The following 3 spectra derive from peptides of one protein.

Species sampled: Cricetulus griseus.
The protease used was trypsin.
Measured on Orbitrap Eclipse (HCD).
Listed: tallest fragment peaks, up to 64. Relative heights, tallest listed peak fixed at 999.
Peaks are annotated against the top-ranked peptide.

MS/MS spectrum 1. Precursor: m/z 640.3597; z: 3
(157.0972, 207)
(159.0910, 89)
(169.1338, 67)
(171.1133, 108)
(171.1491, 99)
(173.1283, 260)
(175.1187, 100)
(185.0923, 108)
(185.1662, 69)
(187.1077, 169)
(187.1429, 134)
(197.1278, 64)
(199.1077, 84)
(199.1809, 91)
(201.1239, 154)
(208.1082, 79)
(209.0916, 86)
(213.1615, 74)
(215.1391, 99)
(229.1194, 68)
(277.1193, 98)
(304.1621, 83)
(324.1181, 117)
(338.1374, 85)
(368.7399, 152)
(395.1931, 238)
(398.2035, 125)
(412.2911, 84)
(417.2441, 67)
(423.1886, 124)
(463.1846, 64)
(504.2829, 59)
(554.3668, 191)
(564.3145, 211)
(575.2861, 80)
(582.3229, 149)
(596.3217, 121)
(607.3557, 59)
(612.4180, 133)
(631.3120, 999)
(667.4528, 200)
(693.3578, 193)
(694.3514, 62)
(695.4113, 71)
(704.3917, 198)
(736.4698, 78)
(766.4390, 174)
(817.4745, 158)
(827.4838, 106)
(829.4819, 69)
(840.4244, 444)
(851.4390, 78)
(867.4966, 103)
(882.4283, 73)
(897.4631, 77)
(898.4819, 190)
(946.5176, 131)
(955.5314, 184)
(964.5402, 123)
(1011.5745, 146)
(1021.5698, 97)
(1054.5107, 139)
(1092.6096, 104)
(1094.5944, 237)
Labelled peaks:
398.2035,y3 +HEI
582.3229,y5 +LA
695.4113,y6 +L
766.4390,y7 +A
867.4966,y8 +T
964.5402,y9 +P
1021.5698,y10 +G
1092.6096,y11 +A
412.2911,b4
554.3668,b6 +AA
667.4528,b7 +I
827.4838,b8 +C(+57.02)
955.5314,b10 +AG
564.3145,y5-H2O
Likeliest peptide: KGLIAAIC(+57.02)AGPTALLAHEI (prob. 0.99)

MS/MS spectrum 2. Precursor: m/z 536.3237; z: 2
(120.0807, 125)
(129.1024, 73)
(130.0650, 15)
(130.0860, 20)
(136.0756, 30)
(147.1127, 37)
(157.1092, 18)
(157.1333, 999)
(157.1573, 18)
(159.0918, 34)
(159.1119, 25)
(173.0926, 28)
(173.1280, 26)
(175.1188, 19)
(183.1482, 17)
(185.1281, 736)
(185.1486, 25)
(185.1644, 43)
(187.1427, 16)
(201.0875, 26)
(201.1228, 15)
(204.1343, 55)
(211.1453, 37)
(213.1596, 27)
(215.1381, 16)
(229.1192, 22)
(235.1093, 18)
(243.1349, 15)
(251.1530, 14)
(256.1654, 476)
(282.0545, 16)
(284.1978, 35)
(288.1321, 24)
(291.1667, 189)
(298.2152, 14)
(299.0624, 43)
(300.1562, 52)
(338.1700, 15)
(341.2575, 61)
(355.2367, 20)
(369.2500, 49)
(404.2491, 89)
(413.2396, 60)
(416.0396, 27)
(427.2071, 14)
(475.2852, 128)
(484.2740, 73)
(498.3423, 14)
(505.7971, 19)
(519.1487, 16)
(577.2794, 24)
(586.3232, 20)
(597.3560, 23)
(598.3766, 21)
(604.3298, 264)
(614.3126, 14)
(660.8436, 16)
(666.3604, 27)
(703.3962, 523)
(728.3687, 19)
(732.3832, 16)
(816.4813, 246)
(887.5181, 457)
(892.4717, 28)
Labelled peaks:
147.1127,y1 +K
204.1343,y2 +G
291.1667,y3 +S
404.2491,y4 +L
475.2852,y5 +A
604.3298,y6 +E
703.3962,y7 +V
816.4813,y8 +I
887.5181,y9 +A
185.1281,b2 +AL
256.1654,b3 +A
369.2500,b4 +I
597.3560,b6 +VE
129.1024,y1-H2O
130.0860,y1-NH3
586.3232,y6-H2O
157.1333,a2
173.0926,internal EA-CO
173.1280,internal LS-CO
185.1644,internal IV-CO
201.0875,internal EA
201.1228,internal LS
213.1596,internal IV
229.1192,internal VE
284.1978,internal AIV
300.1562,internal VEA
413.2396,internal AIVE
Likeliest peptide: ALAIVEALSGK (prob. 0.99)

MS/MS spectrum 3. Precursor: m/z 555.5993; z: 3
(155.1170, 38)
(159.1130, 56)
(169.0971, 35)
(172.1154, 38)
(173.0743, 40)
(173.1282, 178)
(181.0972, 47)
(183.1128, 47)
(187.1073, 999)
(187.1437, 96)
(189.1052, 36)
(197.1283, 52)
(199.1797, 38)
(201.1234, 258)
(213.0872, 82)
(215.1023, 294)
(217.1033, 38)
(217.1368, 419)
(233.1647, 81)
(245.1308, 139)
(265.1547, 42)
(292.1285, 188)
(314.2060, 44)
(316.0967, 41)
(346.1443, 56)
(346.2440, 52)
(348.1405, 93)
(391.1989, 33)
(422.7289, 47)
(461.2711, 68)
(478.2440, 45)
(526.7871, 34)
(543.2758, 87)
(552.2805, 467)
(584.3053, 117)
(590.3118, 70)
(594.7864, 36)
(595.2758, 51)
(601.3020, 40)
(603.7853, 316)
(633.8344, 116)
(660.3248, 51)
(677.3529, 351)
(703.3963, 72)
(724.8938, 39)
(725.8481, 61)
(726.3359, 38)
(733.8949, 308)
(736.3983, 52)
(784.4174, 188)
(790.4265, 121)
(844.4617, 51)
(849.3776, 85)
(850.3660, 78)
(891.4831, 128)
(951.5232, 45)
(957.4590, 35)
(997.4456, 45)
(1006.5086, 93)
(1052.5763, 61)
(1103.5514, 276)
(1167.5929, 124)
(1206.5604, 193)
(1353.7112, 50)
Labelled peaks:
346.2440,y3 +AKK
461.2711,y4 +D
590.3118,y5 +E
703.3963,y6 +L
790.4265,y7 +S
891.4831,y8 +T
1006.5086,y9 +D
1103.5514,y10 +P
552.2805,y10++
1206.5604,y11 +C
603.7853,y11++
660.3248,y12++ +I
725.8481,y13++ +M
215.1023,b2 +DV
346.1443,b3 +M
543.2758,y10-H2O++
594.7864,y11-H2O++
595.2758,y11-NH3++
187.1073,a2
173.1282,internal SL-CO
183.1128,internal SL-H2O
201.1234,internal SL
213.0872,internal PD
217.1368,internal MI-CO
245.1308,internal MI
316.0967,internal CPD
348.1405,internal MIC
Likeliest peptide: DVMICPDTSLEDAKK (prob. 0.99)

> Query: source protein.
protein deglycase (Park7, G3IEU2).

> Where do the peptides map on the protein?
DVMICPDTSLEDAKK (49-63), KGLIAAICAGPTALLAHEI (99-117), ALAIVEALSGK (165-175).

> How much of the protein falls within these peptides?
They cover 45 of 189 residues (24%).